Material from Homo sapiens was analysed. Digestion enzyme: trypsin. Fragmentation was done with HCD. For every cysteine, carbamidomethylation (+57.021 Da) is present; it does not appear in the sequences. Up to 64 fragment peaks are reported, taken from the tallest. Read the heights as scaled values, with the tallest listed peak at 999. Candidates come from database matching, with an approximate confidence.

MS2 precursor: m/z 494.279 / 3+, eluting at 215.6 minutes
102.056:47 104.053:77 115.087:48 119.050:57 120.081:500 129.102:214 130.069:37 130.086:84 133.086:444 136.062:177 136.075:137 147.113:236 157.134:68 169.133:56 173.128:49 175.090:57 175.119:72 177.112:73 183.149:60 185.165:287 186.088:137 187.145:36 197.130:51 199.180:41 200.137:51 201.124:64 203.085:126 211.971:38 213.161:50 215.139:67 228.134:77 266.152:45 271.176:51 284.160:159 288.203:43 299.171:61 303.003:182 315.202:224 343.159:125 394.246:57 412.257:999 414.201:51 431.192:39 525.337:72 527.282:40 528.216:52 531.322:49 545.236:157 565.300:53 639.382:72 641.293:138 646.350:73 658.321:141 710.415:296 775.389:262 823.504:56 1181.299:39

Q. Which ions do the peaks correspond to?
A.
147.113  y1
315.202  y3
412.257  y4
525.337  y5
639.382  y6
710.415  y7
823.504  y8
203.085  b2
431.192  b4
545.236  b5
658.321  b6
129.102  y1-H2O
130.086  y1-NH3
200.137  y2-H2O
201.124  y2-NH3
394.246  y4-H2O
528.216  b5-NH3
641.293  b6-NH3
175.090  a2
186.088  internal AN
228.134  internal NL
266.152  internal PPA
299.171  internal LAN
343.159  internal LDN
414.201  internal ALDN
104.053  imm(M)

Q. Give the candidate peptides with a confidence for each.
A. MALDNLLANLPPAK (confident, 99%)

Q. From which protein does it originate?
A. GTPase-activating protein and VPS9 domain-containing protein 1 (GAPVD1, Q14C86), residues 435 to 448.

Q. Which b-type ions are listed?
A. b2, b4, b5 and b6.

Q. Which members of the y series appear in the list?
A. y1, y3, y4, y5, y6, y7 and y8.